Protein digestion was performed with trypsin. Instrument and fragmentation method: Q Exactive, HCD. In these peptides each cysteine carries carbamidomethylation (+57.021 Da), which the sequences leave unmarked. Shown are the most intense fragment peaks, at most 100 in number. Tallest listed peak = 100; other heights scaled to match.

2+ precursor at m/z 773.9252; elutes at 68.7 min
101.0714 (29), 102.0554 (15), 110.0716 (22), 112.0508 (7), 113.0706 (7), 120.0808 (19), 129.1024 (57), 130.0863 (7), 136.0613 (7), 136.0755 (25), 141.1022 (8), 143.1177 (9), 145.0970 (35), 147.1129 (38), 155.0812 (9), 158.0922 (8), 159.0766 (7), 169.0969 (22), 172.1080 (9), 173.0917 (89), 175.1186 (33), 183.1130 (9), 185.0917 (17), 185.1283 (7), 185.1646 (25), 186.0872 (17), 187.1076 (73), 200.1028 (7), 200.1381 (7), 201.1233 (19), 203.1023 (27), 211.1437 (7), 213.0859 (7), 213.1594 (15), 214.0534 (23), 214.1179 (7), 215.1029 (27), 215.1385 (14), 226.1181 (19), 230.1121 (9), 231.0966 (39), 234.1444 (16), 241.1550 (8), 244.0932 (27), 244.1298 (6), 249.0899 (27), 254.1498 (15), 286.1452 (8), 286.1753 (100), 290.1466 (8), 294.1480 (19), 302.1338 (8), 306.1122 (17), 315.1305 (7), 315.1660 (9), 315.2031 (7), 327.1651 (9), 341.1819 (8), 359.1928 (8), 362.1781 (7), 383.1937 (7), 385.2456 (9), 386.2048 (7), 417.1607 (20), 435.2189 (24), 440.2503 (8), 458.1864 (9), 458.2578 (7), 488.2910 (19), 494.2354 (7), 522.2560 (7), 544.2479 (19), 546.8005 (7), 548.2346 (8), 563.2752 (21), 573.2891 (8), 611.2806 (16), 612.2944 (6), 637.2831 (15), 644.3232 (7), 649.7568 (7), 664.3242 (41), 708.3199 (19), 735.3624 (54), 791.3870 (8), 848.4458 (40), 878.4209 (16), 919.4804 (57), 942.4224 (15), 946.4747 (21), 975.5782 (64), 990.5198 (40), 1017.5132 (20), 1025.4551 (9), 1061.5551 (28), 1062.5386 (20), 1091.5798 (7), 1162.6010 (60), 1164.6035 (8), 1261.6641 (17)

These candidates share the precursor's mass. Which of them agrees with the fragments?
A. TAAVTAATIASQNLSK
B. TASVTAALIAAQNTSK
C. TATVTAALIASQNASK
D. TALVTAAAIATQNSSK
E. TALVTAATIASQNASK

D. Looking at matched b and y ions, we get 4 for A, 4 for B, 3 for C, 15 for D and 10 for E.

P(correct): 99%
Fragment assignments: y1 147.11, y2 234.14, y4 435.22, y5 563.28, y6 664.32, y7 735.36, y8 848.45, y9 919.48, y10 990.52, y11 1061.56, y12 1162.60, y13 1261.66, b2 173.09, b3 286.18, b4 385.25, y1-H2O 129.10, y1-NH3 130.09, y12-NH3++ 573.29, b2-H2O 155.08, a2 145.10, AAA internal 214.12, TAA-H2O internal 226.12, TAA internal 244.13, TAAA internal 315.17, Imm-Q 101.07